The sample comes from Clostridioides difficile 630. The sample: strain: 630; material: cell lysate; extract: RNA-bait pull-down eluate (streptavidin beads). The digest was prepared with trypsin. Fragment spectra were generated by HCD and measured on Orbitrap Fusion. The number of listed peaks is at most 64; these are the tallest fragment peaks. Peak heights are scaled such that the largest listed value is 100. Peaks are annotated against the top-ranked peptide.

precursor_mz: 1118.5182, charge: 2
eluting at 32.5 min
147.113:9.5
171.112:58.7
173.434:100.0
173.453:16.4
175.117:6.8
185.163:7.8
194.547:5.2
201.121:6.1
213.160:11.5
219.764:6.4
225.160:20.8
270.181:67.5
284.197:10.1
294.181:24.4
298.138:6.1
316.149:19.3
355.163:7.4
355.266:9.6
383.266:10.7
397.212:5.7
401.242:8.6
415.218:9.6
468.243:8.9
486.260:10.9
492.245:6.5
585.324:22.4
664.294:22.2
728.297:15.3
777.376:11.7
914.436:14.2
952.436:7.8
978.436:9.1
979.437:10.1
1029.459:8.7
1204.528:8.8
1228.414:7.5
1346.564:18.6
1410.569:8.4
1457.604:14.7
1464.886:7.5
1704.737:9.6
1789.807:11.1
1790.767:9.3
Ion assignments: 147.113 is y1 | 171.112 is b2 | 270.181 is b3 | 284.197 is int AVL | 294.181 is y2 | 298.138 is int LSD-H2O | 316.149 is int LSD | 383.266 is b4 | 415.218 is int VLSD | 492.245 is y4-CH4SO | 585.324 is b6 | 664.294 is y6-CH4SO | 728.297 is y6 | 777.376 is y7-CH4SO | 914.436 is y8-CH4SO | 978.436 is y8 | 979.437 is y8 isotope | 1029.459 is y9-CH4SO | 1346.564 is y12-CH4SO | 1410.569 is y12
Assignment: VAVLSDIQGMEDHLGDM[Oxidation]DFK
Confidence: 90%
Could also be: n/a
Elemental formula: C95H150N24O34S2
Calculated monoisotopic mass: 2235.0188 Da
Precursor mass error: +1.4 ppm
Bonds covered: 9 of 19
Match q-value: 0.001
Taxon: Clostridioides difficile
Precursor neutral mass: 2235.022 Da
Order taken from the database: V1-A2, S5-D6, I7-Q8, G9-D12, H13-L14, G15-D18